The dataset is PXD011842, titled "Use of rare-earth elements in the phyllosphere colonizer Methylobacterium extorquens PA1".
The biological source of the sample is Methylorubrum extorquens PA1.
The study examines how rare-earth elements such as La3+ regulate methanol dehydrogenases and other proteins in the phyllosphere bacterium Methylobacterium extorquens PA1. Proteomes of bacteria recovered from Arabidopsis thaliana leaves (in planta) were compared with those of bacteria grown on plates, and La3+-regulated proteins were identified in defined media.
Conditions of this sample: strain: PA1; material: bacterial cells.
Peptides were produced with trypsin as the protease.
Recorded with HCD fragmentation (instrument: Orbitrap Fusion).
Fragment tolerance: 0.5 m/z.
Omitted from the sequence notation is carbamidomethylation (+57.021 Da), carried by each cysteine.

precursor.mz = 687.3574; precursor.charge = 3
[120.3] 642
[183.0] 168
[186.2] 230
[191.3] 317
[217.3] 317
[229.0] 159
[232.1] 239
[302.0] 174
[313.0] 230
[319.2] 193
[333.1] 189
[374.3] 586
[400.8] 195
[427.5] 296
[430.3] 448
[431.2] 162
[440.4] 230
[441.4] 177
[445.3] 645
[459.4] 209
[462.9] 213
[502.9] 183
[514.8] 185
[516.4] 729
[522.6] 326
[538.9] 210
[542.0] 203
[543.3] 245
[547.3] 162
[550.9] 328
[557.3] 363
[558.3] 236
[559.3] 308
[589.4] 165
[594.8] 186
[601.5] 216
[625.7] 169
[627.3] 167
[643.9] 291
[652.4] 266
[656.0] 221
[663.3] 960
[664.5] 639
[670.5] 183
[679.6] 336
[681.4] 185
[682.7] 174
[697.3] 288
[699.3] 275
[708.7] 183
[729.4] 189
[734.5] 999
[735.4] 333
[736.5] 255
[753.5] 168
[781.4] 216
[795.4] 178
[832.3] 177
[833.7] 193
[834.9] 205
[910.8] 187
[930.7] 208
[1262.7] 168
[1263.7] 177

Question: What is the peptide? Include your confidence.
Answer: LDEAGALQPFGQVAFAAAAGR (99%)

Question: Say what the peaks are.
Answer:
232.1	y2
374.3	y4
445.3	y5
516.4	y6
663.3	y7
734.5	y8
1262.7	y13
229.0	b2
557.3	b6
670.5	b7
699.3	b14++
652.4	b7-H2O
781.4	b8-NH3
834.9	b17-H2O++
681.4	parent-H2O+++
735.4	y8 13C

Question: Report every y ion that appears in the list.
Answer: y2, y4, y5, y6, y7, y8 and y13.

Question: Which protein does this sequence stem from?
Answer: Multicopper oxidase family protein (KEC54_13540, A0AAX3WLU2), residues 188 to 208 (other genes whose proteins hold it: 1).